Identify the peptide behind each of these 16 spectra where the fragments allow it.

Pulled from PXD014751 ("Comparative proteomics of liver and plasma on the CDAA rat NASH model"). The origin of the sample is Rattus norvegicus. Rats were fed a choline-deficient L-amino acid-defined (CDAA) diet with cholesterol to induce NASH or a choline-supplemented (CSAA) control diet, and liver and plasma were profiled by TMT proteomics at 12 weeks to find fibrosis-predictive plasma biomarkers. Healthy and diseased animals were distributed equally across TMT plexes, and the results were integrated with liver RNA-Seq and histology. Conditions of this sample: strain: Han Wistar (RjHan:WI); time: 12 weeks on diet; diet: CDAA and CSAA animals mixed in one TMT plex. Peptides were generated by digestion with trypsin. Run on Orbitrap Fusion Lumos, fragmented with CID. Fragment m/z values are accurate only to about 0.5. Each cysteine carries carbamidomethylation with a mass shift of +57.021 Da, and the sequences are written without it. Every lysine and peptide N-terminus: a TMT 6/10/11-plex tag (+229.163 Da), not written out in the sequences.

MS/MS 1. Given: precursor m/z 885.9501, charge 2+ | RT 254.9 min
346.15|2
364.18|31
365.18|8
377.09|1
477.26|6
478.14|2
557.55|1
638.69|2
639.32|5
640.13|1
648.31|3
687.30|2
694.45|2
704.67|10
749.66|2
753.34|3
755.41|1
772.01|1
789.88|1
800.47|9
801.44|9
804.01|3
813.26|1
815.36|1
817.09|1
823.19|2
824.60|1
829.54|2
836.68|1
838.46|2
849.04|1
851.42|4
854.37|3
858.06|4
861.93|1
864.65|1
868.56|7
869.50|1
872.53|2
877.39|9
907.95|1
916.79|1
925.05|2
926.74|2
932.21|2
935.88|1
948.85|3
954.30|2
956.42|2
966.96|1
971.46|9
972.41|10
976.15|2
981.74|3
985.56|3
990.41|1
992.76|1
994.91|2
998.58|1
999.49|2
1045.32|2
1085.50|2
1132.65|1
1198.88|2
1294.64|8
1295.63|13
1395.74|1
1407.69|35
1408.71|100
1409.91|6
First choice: FFYLPM[Oxidation]SYLPTF
Conf.: firm
Peak identities: [(1407.69, "b9"), (364.18, "y3"), (971.46, "y8"), (800.47, "b4"), (1294.64, "b8"), (365.18, "y3 M+1"), (477.26, "y4"), (478.14, "y4 M+1")]

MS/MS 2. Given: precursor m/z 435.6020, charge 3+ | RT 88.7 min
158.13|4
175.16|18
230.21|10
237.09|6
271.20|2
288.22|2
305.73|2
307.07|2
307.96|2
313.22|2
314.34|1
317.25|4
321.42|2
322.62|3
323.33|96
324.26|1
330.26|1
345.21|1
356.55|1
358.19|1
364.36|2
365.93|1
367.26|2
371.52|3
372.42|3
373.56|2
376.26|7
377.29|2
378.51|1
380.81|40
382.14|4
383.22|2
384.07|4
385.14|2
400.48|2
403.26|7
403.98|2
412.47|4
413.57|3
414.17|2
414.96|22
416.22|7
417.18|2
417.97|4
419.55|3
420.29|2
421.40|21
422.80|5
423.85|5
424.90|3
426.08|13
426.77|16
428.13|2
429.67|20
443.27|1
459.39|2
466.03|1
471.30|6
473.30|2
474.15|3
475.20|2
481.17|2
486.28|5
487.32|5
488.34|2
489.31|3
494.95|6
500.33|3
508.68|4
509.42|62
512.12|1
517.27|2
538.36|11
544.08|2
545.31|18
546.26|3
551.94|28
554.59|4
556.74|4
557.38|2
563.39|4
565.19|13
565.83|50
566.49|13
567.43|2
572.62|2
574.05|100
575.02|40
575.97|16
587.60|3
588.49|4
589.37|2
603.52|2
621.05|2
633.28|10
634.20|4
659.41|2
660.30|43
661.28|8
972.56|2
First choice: SVEDKIR
Conf.: firm
Peak identities: [(323.33, "y3^2"), (509.42, "b5^2"), (565.83, "b6^2"), (660.30, "b4"), (380.81, "y4^2"), (429.67, "p-H2O^3"), (175.16, "y1"), (545.31, "b3"), (661.28, "b4 M+1"), (416.22, "b2"), (494.95, "y6^2"), (317.25, "b1"), (546.26, "b3 M+1"), (271.20, "y2-NH3"), (417.18, "b2 M+1")]

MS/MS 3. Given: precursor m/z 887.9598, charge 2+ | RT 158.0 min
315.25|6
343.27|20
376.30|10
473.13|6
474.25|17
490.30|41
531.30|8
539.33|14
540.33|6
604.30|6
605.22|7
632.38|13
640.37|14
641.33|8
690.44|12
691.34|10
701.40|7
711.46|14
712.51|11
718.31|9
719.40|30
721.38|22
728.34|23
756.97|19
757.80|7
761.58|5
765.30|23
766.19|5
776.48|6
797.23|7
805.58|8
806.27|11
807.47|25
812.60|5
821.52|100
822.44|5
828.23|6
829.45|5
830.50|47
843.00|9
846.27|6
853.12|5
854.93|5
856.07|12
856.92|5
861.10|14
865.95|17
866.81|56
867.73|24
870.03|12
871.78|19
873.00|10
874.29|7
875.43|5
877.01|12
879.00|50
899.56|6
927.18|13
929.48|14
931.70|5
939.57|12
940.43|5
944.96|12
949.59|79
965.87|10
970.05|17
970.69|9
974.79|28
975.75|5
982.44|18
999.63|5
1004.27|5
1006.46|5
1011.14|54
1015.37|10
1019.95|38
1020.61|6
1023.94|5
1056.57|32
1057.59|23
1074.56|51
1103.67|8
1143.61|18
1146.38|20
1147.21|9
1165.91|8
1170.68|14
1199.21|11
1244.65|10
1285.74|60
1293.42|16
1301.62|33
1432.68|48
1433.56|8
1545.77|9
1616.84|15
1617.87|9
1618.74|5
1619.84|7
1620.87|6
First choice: IMGTSPLQIDRAED
Conf.: firm
Peak identities: [(821.52, "b13^2"), (1285.74, "b10"), (879.00, "p-H2O^2"), (1432.68, "y13"), (490.30, "y4"), (1301.62, "y12"), (1056.57, "y9"), (719.40, "b5"), (721.38, "b11^2"), (343.27, "b1"), (756.97, "b12^2"), (1143.61, "y10"), (474.25, "b2"), (929.48, "b7"), (1170.68, "b9"), (632.38, "b4"), (1244.65, "y11"), (718.31, "y6"), (1433.56, "y13 M+1"), (531.30, "b3"), (605.22, "y5"), (315.25, "a1"), (846.27, "y7"), (473.13, "y4-NH3"), (604.30, "a4")]

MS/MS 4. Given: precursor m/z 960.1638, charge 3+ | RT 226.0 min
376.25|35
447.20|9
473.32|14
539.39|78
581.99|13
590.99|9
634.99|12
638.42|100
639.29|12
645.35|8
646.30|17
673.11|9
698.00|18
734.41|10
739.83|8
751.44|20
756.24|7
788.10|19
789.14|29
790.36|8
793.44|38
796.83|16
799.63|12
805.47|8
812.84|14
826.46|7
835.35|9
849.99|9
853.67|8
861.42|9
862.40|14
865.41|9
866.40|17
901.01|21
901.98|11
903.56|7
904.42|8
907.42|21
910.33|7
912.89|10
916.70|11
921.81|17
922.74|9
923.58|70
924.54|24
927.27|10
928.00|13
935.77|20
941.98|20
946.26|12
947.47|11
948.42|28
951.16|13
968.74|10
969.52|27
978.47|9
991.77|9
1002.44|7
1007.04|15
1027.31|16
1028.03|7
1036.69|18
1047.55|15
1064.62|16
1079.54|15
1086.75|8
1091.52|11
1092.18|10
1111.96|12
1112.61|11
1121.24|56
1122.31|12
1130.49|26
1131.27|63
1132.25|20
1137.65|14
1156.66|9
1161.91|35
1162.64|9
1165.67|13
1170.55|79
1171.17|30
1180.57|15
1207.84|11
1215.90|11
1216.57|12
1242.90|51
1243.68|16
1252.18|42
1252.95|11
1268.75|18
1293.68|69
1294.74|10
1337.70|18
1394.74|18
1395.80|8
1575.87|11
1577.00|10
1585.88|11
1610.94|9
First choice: SVTEFNGDTITN[Deamidated]TMTLGDIVYK
Conf.: good
Peak identities: [(638.42, "y3"), (1170.55, "b20^2"), (539.39, "y2"), (923.58, "y6"), (1293.68, "b10"), (1121.24, "b19^2"), (1252.18, "b21^2"), (793.44, "b5 or y12^2"), (1161.91, "b20-H2O^2"), (376.25, "y1"), (969.52, "b16-H2O^2"), (924.54, "y6 M+1"), (907.42, "b6"), (751.44, "y4"), (1394.74, "b11"), (1268.75, "y9"), (698.00, "b11^2"), (1036.69, "y7"), (866.40, "y5"), (646.30, "b4"), (1064.62, "b18^2"), (1180.57, "b9"), (1079.54, "b8"), (1007.04, "b17^2"), (1137.65, "y8"), (862.40, "b14-H2O^2"), (634.99, "y9^2"), (639.29, "y3 M+1"), (1585.88, "y12"), (1294.74, "b10 M+1"), (912.89, "b15-H2O^2"), (849.99, "y13^2"), (978.47, "b16^2"), (1395.80, "b11 M+1")]

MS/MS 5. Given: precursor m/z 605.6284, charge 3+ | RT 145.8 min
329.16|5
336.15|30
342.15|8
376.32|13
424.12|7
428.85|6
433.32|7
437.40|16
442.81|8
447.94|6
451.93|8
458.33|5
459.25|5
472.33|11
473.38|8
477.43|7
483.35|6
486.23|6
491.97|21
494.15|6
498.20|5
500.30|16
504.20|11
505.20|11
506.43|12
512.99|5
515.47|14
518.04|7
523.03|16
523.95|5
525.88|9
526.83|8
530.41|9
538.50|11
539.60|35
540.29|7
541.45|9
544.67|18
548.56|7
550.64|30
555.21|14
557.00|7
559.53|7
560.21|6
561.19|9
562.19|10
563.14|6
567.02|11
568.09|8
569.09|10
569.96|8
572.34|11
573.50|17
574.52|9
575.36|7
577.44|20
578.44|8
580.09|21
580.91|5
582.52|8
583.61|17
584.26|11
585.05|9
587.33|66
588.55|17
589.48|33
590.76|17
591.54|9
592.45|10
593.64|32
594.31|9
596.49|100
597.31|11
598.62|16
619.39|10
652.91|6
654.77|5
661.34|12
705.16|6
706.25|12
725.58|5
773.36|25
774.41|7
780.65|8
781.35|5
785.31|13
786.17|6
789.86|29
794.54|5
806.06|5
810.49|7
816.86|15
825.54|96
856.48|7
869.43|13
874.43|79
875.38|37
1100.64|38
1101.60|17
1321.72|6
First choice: QTIENSQGAYQEAF
Conf.: fair
Peak identities: [(825.54, "b13^2"), (789.86, "b12^2"), (580.09, "b9^2"), (544.67, "b8^2"), (785.31, "y7"), (661.34, "b10^2"), (572.34, "b3"), (1321.72, "b10"), (786.17, "y7 M+1"), (494.15, "y4"), (459.25, "b2"), (725.58, "b11^2")]

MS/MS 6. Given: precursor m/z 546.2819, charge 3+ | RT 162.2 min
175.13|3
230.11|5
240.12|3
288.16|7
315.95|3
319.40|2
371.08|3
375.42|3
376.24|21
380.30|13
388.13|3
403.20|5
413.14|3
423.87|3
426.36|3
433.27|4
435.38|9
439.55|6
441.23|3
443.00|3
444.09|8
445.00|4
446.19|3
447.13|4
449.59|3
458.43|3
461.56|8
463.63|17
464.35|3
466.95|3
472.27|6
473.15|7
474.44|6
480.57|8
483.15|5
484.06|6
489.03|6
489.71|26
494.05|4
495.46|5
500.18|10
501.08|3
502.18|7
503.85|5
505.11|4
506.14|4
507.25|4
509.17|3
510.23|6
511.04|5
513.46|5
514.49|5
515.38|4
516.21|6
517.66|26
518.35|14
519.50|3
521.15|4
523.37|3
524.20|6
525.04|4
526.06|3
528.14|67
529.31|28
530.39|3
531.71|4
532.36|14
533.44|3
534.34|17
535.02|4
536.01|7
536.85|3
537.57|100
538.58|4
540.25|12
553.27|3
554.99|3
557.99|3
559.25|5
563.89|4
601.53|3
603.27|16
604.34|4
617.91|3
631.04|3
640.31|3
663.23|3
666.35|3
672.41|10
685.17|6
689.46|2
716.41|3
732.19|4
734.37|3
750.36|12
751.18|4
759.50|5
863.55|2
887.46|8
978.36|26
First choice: EAELSQFAEDIR
Conf.: good
Peak identities: [(517.66, "b7^2"), (603.27, "y5"), (532.36, "y4"), (380.30, "b5^2"), (750.36, "y6"), (672.41, "b4"), (435.38, "b6-H2O^2"), (887.46, "b6"), (444.09, "b6^2"), (288.16, "y2"), (559.25, "b3"), (759.50, "b5"), (403.20, "y3"), (751.18, "y6 M+1"), (533.44, "y4 M+1"), (175.13, "y1")]

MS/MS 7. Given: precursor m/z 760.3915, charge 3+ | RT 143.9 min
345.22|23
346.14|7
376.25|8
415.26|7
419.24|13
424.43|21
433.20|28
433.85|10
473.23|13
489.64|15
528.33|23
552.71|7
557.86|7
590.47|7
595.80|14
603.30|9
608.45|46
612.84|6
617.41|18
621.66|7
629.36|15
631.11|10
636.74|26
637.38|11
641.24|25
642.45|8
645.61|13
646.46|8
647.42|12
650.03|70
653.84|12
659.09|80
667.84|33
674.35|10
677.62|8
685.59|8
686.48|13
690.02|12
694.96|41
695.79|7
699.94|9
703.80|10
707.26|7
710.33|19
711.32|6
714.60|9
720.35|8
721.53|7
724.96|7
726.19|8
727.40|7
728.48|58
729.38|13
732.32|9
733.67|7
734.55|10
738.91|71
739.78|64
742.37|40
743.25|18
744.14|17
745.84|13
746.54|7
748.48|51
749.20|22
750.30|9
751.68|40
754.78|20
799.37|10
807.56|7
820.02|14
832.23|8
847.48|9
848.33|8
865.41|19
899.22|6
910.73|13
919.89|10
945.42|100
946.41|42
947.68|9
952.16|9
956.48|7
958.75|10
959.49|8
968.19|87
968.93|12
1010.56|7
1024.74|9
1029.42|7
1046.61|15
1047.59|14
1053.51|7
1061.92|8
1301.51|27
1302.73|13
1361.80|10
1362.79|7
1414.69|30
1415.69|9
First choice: NALISHLD[Dehydrated]GTTPVCEDIGR
Conf.: tentative
Lower-ranked matches: NALISHLDGT[Dehydrated]TPVCEDIGR [speculative]
Peak identities (best match): [(945.42, "y8"), (968.19, "b16^2"), (659.09, "b11-H2O^2"), (728.48, "b5"), (608.45, "b10-H2O^2"), (946.41, "y8 M+1"), (667.84, "b11^2"), (1414.69, "y13"), (433.20, "b6^2"), (1301.51, "y12"), (528.33, "b3"), (345.22, "y3"), (749.20, "y6"), (865.41, "b6"), (617.41, "b10^2"), (1046.61, "y9"), (820.02, "y15^2"), (473.23, "y8^2"), (910.73, "b15^2"), (729.38, "b5 M+1"), (968.93, "y18^2"), (1024.74, "b17^2"), (732.32, "y6-NH3"), (1415.69, "y13 M+1"), (750.30, "y6 M+1"), (847.48, "b6-H2O"), (848.33, "y7"), (415.26, "b2"), (557.86, "b9-H2O^2"), (1053.51, "b18^2"), (1029.42, "y9-NH3")]

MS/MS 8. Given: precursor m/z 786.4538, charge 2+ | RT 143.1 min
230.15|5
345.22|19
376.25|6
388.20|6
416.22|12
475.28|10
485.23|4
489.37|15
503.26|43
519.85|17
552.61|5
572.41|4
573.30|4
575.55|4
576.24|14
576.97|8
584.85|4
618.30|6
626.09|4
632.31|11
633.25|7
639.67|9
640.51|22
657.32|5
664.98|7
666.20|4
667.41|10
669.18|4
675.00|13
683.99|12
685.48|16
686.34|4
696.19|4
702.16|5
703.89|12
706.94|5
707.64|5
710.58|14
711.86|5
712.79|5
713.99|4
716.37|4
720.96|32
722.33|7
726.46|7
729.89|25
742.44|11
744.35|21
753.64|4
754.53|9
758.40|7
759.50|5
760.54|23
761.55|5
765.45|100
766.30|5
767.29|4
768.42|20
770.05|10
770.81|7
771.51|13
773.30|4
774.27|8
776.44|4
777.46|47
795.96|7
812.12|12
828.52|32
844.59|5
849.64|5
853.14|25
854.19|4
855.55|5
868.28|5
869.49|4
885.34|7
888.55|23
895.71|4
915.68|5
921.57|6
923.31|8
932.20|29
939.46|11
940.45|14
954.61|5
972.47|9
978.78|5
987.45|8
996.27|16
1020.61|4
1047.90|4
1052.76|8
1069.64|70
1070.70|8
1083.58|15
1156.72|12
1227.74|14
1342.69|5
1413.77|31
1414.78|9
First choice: DASPGSPLEKL
Conf.: firm
Peak identities: [(1069.64, "y8"), (777.46, "p-H2O^2"), (503.26, "b3"), (828.52, "y5"), (720.96, "b10^2"), (744.35, "b6"), (345.22, "b1"), (1083.58, "b9"), (489.37, "y2"), (1227.74, "y10"), (416.22, "b2"), (1156.72, "y9"), (475.28, "a3"), (972.47, "y7"), (1070.70, "y8 M+1"), (726.46, "b6-H2O"), (388.20, "a2"), (618.30, "y3"), (657.32, "b5"), (915.68, "y6"), (485.23, "b3-H2O"), (716.37, "a6"), (572.41, "a4")]

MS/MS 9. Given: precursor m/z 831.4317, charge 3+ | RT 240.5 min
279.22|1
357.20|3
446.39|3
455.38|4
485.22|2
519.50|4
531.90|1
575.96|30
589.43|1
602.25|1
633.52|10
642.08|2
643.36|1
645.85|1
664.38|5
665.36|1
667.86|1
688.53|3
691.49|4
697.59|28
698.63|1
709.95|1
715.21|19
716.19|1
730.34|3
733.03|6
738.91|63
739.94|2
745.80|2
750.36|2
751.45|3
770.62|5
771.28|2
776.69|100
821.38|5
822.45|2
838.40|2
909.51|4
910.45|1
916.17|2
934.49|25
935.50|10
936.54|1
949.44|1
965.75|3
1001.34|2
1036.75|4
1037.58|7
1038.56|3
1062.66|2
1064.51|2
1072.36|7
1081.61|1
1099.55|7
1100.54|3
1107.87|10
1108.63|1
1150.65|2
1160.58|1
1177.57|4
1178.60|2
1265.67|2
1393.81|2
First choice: ASYISSAQLDQPDPGAVAAAAIF
Conf.: good
Peak identities: [(776.69, "b22^3"), (738.91, "b21^3"), (575.96, "b9^2"), (697.59, "b11^2"), (633.52, "b10^2"), (1107.87, "b21^2"), (1099.55, "y12"), (1037.58, "b8"), (664.38, "b4"), (821.38, "b6-NH3"), (909.51, "b7"), (1036.75, "b19^2"), (455.38, "b7^2"), (965.75, "b17^2"), (1100.54, "y12 M+1"), (751.45, "b5"), (688.53, "b11-H2O^2"), (1038.56, "b8 M+1"), (822.45, "b6-NH3 M+1"), (665.36, "b4 M+1"), (910.45, "b7 M+1")]

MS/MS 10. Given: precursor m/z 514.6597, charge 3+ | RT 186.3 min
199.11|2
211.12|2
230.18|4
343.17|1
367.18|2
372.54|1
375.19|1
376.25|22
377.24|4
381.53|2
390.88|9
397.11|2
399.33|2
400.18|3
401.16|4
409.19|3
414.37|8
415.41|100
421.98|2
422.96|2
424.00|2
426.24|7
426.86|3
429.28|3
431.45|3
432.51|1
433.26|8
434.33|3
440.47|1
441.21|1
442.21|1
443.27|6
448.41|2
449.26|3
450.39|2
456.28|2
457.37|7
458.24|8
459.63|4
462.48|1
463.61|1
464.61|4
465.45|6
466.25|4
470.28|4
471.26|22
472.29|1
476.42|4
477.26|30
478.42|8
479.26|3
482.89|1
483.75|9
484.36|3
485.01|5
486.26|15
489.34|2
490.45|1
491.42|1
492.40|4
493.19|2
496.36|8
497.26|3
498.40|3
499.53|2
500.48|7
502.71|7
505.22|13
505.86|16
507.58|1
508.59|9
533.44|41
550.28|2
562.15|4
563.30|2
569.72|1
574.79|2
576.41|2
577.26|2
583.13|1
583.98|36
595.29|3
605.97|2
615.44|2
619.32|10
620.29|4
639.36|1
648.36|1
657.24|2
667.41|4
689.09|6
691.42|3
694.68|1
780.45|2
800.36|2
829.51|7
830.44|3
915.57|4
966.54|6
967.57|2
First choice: NIPLLADVTK
Conf.: good
Peak identities: [(533.44, "b8^2"), (583.98, "b9^2"), (477.26, "y2"), (376.25, "y1"), (486.26, "y7-NH3^2 or y7-H2O^2"), (390.88, "b5^2"), (508.59, "p-H2O^3"), (483.75, "b7^2"), (478.42, "y2 M+1"), (457.37, "b2"), (966.54, "b7"), (377.24, "y1 M+1"), (667.41, "b4"), (691.42, "y4"), (576.41, "y3"), (967.57, "b7 M+1")]

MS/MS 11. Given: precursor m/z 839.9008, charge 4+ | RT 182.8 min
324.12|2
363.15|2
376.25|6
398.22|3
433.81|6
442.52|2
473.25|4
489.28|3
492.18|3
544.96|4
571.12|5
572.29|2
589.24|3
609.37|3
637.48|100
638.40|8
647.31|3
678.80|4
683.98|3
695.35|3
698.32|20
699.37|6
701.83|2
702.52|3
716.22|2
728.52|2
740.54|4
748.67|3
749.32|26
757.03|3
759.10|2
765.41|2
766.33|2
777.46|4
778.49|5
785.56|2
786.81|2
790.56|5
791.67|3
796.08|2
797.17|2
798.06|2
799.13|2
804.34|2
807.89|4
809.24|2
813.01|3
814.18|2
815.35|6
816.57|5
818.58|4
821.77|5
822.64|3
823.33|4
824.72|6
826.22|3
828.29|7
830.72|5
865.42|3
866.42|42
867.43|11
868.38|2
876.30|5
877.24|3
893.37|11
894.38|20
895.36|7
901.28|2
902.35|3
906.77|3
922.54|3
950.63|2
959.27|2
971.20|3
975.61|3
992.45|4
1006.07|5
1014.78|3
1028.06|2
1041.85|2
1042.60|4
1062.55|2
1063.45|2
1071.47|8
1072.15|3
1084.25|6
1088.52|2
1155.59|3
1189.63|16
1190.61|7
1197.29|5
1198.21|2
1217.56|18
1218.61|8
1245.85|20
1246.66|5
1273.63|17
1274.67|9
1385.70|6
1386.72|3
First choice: AGDPGAPAPPEPPEPCALEPPSVGPCQFER picked at isotope +1
Conf.: good
Peak identities: [(637.48, "y11^2"), (866.42, "b8"), (749.32, "y13-H2O^2"), (698.32, "b6"), (1245.85, "y22^2"), (1273.63, "y11"), (1189.63, "b11"), (867.43, "b8 M+1"), (893.37, "y7"), (1274.67, "y11 M+1"), (1190.61, "b11 M+1"), (699.37, "b6 M+1"), (473.25, "b3"), (992.45, "y8")]

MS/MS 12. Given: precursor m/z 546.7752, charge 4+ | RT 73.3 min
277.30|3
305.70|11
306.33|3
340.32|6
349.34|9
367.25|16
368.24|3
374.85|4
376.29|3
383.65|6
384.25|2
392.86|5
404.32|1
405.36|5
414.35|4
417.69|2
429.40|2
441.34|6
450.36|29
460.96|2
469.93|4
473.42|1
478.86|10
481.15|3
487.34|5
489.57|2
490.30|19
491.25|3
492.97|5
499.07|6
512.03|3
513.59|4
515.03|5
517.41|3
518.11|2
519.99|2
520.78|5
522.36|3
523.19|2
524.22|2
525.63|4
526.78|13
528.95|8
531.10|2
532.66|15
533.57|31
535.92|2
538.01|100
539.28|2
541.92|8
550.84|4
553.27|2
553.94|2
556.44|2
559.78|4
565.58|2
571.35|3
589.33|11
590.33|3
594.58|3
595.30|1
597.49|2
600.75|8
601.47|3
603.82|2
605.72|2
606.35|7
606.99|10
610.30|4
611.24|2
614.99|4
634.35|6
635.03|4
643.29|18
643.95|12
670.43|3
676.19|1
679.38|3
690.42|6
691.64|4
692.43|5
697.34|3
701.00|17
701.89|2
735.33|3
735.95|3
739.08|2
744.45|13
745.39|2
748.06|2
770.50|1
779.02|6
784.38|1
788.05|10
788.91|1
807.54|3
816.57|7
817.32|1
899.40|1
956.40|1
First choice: HWGSSDGQGSEHTVNK
Conf.: firm
Peak identities: [(533.57, "b8-H2O^2"), (450.36, "b6^2"), (490.30, "y2"), (643.29, "y10^2"), (701.00, "y11^2"), (367.25, "b1"), (532.66, "b13^3"), (744.45, "y12^2"), (305.70, "b3^2"), (589.33, "y3"), (478.86, "b7^2 or y6^2"), (788.05, "y13^2"), (349.34, "b4^2"), (541.92, "y8-H2O^2"), (690.42, "y4"), (610.30, "b3"), (697.34, "b4"), (376.29, "y1"), (491.25, "y2 M+1"), (368.24, "b1 M+1"), (590.33, "y3 M+1"), (611.24, "b3 M+1")]

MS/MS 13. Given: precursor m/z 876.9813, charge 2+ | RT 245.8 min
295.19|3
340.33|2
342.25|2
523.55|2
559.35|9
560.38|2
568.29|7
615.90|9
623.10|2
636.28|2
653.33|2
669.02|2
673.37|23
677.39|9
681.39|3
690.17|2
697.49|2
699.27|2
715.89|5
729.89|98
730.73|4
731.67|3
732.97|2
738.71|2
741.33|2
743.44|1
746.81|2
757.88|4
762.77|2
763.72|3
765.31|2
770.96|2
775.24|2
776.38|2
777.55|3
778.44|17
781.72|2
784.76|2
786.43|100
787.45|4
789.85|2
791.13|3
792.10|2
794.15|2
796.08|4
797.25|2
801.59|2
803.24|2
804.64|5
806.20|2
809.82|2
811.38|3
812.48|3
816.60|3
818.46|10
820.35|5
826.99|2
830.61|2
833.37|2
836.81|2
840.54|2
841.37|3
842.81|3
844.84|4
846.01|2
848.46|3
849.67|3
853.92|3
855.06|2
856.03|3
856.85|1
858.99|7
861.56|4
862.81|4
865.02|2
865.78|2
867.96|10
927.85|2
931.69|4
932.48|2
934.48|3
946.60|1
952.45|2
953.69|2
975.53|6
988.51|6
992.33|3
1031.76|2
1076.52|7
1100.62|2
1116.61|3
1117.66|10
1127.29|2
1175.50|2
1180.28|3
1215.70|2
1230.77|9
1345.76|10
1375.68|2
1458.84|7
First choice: YGQVTPLEIDILY
Conf.: good
Peak identities: [(778.44, "b5"), (1345.76, "b10"), (867.96, "p-H2O^2"), (1117.66, "b8"), (1230.77, "b9"), (677.39, "b4"), (1076.52, "y9"), (1458.84, "b11"), (975.53, "y8"), (988.51, "b7"), (295.19, "y2"), (1100.62, "b8-NH3")]

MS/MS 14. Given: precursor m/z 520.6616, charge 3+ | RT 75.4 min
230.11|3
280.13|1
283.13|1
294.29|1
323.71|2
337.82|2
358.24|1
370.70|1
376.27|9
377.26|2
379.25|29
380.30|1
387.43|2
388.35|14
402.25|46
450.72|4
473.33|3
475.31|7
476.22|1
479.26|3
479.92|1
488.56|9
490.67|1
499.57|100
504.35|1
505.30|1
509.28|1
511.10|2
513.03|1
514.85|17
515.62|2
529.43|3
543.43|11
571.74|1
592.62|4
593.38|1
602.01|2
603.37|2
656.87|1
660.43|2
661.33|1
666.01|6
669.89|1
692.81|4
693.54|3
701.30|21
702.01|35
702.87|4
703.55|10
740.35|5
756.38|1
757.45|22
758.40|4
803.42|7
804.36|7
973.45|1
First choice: KSEPGQVK
Conf.: firm
Peak identities: [(402.25, "b3^2"), (379.25, "y5^2"), (757.45, "y5"), (514.85, "p-H2O^3"), (543.43, "b6^2"), (376.27, "y1"), (803.42, "b3"), (475.31, "y2"), (758.40, "y5 M+1"), (450.72, "b4^2"), (479.26, "b5^2"), (660.43, "y4"), (337.82, "b2^2"), (603.37, "y3"), (377.26, "y1 M+1"), (476.22, "y2 M+1"), (661.33, "y4 M+1")]

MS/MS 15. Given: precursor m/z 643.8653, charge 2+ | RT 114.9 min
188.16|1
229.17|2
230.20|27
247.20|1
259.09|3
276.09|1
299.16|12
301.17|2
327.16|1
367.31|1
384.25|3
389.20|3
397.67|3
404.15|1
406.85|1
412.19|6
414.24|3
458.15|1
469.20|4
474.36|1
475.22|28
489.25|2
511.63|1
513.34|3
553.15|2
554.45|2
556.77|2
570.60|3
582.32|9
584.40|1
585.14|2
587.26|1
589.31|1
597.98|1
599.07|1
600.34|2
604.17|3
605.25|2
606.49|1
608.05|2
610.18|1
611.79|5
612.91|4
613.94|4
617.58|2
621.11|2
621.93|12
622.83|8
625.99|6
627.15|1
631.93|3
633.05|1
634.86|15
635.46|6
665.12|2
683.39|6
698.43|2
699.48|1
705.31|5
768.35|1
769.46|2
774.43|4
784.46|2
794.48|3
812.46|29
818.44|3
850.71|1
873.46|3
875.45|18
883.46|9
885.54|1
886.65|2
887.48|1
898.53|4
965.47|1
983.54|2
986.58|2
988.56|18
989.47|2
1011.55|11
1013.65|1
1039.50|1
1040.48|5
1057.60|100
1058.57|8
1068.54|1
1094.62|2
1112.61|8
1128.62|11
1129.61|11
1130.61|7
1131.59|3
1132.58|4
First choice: LARLEAQEQ
Conf.: firm
Peak identities: [(812.46, "b5"), (475.22, "y4"), (634.86, "p-H2O^2"), (1011.55, "b7"), (883.46, "b6"), (1112.61, "a8"), (683.39, "b4"), (794.48, "b5-H2O"), (414.24, "b2"), (259.09, "y2-NH3"), (604.17, "y5"), (873.46, "y7")]

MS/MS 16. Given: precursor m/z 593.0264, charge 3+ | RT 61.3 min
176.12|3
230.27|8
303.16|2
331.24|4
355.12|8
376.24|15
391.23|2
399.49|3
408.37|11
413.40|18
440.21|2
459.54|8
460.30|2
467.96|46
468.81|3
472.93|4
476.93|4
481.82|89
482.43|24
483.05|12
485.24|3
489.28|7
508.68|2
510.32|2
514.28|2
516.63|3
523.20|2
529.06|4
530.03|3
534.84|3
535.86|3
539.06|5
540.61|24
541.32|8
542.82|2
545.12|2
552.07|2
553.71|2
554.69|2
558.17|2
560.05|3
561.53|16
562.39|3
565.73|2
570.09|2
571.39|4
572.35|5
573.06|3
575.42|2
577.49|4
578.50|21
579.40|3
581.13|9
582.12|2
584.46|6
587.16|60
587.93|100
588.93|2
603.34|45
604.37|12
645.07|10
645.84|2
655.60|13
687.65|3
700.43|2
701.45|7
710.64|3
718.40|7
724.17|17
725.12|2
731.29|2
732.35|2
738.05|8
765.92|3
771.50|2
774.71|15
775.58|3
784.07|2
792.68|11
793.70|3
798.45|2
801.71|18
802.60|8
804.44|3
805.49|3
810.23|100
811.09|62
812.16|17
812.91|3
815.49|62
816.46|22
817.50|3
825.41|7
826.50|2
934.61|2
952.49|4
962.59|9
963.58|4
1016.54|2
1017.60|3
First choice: THKHPDNLK
Conf.: firm
Peak identities: [(587.93, "b6^2"), (481.82, "b4^2"), (815.49, "y5"), (587.16, "p-H2O^3"), (603.34, "y3"), (816.46, "y5 M+1"), (413.40, "b3^2"), (724.17, "y8^2"), (376.24, "y1"), (655.60, "y7^2"), (604.37, "y3 M+1"), (408.37, "y5^2"), (645.07, "b7^2"), (962.59, "b4"), (489.28, "y2"), (825.41, "b3"), (718.40, "y4"), (963.58, "b4 M+1"), (331.24, "b1"), (952.49, "y6"), (826.50, "b3 M+1"), (440.21, "a2"), (303.16, "a1")]